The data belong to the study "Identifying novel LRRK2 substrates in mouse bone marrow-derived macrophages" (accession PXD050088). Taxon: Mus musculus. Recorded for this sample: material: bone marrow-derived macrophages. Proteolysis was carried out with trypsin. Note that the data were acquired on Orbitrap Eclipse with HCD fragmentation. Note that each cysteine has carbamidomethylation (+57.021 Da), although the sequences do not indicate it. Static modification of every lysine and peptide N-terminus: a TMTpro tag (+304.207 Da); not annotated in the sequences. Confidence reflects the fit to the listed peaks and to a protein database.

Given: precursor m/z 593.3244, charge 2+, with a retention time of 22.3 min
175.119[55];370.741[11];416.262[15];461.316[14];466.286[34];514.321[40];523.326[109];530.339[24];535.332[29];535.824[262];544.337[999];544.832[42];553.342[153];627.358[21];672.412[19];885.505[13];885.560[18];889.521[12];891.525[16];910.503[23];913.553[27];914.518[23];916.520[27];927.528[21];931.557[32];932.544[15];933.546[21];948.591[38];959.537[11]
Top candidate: RAAS[Phospho]IQR
Probability correct: 90%
Runners-up: none
PTMs: phosphorylation on S4 | Elemental formula: C40[13C]7H86N15[15N]2O16P | Calculated mass: 1184.6352 Da | Mass error: -0.8 ppm | Intensity explained: 54% | Bonds covered: 3 of 6 | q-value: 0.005 | Protein match: Bridging integrator 2 (Bin2, D3Z6Q9) | Location: 400-406 | Measured neutral mass: 1184.634 Da | Residues whose order the peaks leave open: A2-S4, I5-Q6
What each peak is: 175.119 is y(1), 416.262 is y(3), 461.316 is b(1), 544.337 is prec-H3PO4^2, 627.358 is y(6)-H3PO4, 672.412 is b(4)-H3PO4, 913.553 is b(6)-H3PO4